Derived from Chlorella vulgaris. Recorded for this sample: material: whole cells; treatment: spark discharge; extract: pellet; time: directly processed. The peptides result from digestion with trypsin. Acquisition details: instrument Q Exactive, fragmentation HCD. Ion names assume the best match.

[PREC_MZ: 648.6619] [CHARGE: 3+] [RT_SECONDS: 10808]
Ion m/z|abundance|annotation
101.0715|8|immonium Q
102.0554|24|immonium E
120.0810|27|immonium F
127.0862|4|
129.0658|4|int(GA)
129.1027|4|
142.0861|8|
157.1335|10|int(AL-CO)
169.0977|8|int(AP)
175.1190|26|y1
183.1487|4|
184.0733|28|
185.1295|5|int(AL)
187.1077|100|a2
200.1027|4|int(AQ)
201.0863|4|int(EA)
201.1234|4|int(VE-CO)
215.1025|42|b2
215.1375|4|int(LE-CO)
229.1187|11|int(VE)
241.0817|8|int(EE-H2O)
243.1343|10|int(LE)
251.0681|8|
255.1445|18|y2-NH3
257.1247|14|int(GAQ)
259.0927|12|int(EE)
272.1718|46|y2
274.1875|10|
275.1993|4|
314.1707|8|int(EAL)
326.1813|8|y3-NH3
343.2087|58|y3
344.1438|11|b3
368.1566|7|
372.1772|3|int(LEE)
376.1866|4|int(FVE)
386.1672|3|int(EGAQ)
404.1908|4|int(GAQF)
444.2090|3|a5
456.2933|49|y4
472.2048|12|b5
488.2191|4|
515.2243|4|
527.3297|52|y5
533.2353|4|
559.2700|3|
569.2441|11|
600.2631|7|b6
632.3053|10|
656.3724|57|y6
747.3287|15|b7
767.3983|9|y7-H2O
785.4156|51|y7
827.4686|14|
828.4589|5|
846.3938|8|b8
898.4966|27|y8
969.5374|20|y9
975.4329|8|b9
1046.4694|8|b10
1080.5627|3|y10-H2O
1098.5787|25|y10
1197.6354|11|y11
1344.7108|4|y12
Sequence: DVEGAQFVEALEEALAPR
Reliability: near certain
Modified residues: none
Mass error: +0.1 ppm
Intensity explained: 87%
Species: Chlorella vulgaris
Precursor neutral mass: 1942.964 Da
Order not fixed by the main ion series: D1-V2, G4-A5